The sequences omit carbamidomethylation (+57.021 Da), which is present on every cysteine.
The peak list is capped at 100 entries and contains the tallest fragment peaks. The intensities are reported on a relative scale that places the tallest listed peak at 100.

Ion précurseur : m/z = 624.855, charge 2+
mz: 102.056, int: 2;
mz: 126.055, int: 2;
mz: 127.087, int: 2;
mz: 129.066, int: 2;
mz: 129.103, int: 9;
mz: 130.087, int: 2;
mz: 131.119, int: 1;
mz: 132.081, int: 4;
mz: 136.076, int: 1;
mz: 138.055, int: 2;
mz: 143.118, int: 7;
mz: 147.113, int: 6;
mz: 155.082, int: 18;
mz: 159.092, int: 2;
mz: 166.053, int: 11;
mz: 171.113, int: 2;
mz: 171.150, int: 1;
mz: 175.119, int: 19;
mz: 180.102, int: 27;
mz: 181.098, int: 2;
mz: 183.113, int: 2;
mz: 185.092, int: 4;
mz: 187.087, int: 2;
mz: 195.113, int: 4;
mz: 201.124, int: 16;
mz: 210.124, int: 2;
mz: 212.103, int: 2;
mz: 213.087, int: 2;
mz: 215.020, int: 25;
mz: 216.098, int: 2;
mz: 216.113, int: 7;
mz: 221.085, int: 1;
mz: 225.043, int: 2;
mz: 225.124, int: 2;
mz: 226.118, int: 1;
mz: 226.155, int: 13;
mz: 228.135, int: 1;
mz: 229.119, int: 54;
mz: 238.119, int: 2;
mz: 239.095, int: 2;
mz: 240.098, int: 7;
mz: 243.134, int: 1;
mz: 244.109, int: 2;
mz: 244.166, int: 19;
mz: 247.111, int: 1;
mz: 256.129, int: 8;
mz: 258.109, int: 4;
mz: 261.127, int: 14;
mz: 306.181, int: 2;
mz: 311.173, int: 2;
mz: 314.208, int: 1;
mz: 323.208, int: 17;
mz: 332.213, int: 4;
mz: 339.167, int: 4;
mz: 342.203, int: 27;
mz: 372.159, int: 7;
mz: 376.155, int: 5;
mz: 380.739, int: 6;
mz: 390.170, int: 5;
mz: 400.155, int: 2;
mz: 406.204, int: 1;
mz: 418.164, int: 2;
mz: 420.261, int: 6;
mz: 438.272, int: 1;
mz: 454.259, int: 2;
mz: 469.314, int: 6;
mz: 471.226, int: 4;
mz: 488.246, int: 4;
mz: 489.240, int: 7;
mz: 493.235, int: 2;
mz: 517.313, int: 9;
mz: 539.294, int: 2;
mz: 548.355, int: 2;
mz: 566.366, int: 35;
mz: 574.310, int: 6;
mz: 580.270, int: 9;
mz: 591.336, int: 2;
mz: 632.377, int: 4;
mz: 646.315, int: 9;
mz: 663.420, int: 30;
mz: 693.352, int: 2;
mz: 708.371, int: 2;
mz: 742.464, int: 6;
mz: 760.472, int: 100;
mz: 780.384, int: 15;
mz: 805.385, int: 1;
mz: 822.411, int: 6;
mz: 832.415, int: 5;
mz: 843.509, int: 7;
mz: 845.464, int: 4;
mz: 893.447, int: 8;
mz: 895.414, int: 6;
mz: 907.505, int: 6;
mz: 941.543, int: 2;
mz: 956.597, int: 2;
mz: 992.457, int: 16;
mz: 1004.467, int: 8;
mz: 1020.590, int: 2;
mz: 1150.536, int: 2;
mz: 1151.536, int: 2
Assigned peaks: immonium E 102.056; y1-H2O 129.103; y1-NH3 130.087; y1 147.113; PP internal 195.113; a2 201.124; EI-H2O internal 225.124; y2-H2O 226.155; b2 229.119; EI internal 243.134; y2 244.166; IM(+15.99) internal 261.127; a3 314.208; PPK internal 323.208; y6^2 332.213; b3 342.203; EIM(+15.99)-H2O internal 372.159; y7^2 380.739; EIM(+15.99) internal 390.170; PPPK internal 420.261; y8^2 454.259; y4 469.314; b4-H2O 471.226; b4 489.240; PPPPK internal 517.313; y5 566.366; y6 663.420; y7 760.472; y8-CH4SO 843.509; y8 907.505; b9-CH4SO 941.543; y9-CH4SO 956.597; y9 1020.590
Interpretation: VEIM(+15.99)PPPPKPK (confidence 99%)
PTMs: oxidation on M4
Molecular formula: C58H97N13O15S
Calculated monoisotopic mass: 1247.6948 Da
Backbone bonds with an ion: 8 of 10
From protein: Lipoamide acyltransferase component of branched-chain alpha-keto acid dehydrogenase complex, mitochondrial (DBT, P11182)
Residues: 223-233
Protein's organism: Homo sapiens
Neutral mass: 1247.695 Da

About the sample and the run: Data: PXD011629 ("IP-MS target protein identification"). Recorded for this sample: material: SDS-PAGE gel band of immunoprecipitate; treatment: immunoprecipitation with monoclonal antibody; extract: antibody pull-down, in-gel digest. Cleaved with trypsin. Fragmentation method: HCD.